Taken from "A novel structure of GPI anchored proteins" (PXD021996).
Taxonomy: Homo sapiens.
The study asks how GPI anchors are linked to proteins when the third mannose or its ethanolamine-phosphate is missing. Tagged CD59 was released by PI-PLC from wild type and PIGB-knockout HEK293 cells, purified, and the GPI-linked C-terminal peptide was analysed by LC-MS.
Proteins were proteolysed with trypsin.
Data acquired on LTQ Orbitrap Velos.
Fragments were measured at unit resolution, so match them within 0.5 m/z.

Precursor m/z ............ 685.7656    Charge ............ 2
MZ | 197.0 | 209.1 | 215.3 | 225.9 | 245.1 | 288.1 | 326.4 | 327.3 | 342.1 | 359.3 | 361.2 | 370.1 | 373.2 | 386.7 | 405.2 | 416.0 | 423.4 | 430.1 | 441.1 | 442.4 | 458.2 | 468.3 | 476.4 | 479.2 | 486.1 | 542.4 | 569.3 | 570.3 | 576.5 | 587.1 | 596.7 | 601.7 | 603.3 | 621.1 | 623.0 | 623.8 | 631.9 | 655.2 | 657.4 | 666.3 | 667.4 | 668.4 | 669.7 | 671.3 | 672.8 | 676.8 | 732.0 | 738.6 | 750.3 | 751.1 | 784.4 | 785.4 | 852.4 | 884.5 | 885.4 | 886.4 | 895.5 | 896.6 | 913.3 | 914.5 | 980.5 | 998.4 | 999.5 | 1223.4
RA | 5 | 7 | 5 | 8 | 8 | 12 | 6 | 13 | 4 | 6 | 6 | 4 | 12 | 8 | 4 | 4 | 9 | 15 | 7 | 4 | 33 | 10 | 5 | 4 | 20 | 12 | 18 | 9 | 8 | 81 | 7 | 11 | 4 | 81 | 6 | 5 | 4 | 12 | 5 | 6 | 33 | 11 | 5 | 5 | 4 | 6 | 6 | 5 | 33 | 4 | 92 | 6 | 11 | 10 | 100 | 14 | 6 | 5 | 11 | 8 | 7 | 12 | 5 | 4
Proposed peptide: ENELTYYC[+57.0215]C[+47.9847]K - 90%
PTMs: carbamidomethylation on C8 and trioxidation on C9; Chemical formula: C56H83N13O23S2; Calculated monoisotopic mass: 1369.5166 Da; Error: +0.0 ppm; Taxon: Homo sapiens
Marked peaks: 458.2 = y3, 621.1 = y4, 784.4 = y5, 885.4 = y6, 998.4 = y7, 373.2 = b3, 486.1 = b4, 587.1 = b5, 750.3 = b6, 913.3 = b7, 441.1 = y3-17, 603.3 = y4-18, 980.5 = y7-18, 1223.4 = y9-18, 468.3 = b4-18, 569.3 = b5-18, 895.5 = b7-18, 676.8 = precursor-18^2, 785.4 = y5 13C, 886.4 = y6 13C, 999.5 = y7 13C